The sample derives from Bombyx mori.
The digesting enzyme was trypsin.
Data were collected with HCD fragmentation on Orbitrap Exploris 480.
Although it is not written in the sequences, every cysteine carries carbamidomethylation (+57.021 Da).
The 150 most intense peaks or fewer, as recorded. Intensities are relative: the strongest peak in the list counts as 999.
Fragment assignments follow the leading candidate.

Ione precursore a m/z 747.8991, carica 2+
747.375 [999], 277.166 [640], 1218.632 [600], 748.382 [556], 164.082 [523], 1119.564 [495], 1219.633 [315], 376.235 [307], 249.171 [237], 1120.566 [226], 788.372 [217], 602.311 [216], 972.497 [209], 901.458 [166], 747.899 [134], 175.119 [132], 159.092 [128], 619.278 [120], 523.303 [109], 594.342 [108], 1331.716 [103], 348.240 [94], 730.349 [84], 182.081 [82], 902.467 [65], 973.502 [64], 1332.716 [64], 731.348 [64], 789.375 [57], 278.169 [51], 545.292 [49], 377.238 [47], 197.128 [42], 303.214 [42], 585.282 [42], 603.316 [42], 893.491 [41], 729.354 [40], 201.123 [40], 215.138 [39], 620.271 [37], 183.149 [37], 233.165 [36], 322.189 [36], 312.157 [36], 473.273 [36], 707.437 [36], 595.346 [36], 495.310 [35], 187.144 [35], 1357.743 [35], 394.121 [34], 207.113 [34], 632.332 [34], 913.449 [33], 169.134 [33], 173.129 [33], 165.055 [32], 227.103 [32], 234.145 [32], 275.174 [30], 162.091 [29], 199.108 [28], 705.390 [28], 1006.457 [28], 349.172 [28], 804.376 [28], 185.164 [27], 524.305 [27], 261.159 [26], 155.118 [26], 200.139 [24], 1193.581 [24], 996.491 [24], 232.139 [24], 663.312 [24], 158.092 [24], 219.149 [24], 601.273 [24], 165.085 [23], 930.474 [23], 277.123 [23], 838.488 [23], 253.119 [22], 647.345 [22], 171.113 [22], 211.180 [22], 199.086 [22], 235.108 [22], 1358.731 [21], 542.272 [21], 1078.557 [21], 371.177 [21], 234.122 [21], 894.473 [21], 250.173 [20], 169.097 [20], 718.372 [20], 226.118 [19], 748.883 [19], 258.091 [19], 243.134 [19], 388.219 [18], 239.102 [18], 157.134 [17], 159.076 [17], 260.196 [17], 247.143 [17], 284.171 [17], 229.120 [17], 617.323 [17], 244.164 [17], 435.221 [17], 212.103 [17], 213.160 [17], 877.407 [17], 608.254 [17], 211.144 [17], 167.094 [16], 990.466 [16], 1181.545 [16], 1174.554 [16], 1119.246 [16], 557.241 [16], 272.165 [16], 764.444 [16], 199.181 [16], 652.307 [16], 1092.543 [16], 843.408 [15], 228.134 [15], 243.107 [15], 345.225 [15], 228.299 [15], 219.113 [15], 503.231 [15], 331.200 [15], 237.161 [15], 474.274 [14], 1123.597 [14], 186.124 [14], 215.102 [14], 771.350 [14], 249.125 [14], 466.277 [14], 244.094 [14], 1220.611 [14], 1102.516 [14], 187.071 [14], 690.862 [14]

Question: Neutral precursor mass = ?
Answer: 1493.784 Da [(m/z − 1.00728) × 2].

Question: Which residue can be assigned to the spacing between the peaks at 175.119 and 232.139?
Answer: Difference 57.020, in line with glycine (G) (residue mass 57.021).

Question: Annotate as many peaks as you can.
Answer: 175.119 [y1], 232.139 [y2], 345.225 [y3], 602.311 [y5], 788.372 [y7], 901.458 [y8], 972.497 [y9], 1119.564 [y10], 1218.632 [y11], 1331.716 [y12], 164.082 [b1], 277.166 [b2], 376.235 [b3], 523.303 [b4], 594.342 [b5], 764.444 [b7], 893.491 [b8], 632.332 [b11++], 158.092 [y1-NH3], 585.282 [y5-NH3], 771.350 [y7-NH3], 249.171 [a2], 348.240 [a3], 495.310 [a4], 747.899 [parent++], 159.076 [internal-GE-CO], 171.113 [internal-IG], 185.164 [internal-LV-CO], 187.071 [internal-GE], 199.108 [internal-EP-CO], 213.160 [internal-LV], 219.113 [internal-FA], 219.149 [internal-VF-CO], 227.103 [internal-EP], 247.143 [internal-VF], 258.091 [internal-PC], 371.177 [internal-PCI], 165.085 [b1 13C], 250.173 [a2 13C], 278.169 [b2 13C], 377.238 [b3 13C], 524.305 [b4 13C], 595.346 [b5 13C], 603.316 [y5 13C], 789.375 [y7 13C], 902.467 [y8 13C], 973.502 [y9 13C], 1120.566 [y10 13C], 1219.633 [y11 13C], 1332.716 [y12 13C]

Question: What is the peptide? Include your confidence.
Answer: [Delta:H(2)C(2)]-HLVFAIGEPCIGR
Probability correct: 0.85
Next best: another sequence or form (confidence 0.15)

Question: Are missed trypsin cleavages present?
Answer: None were missed.

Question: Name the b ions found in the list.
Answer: b1, b2, b3, b4, b5, b7, b8 and b11.

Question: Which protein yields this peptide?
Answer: Apolipophorins (A0A8R2AHC4), residues 3152 to 3164; the same sequence is also encoded elsewhere (other genes: 2).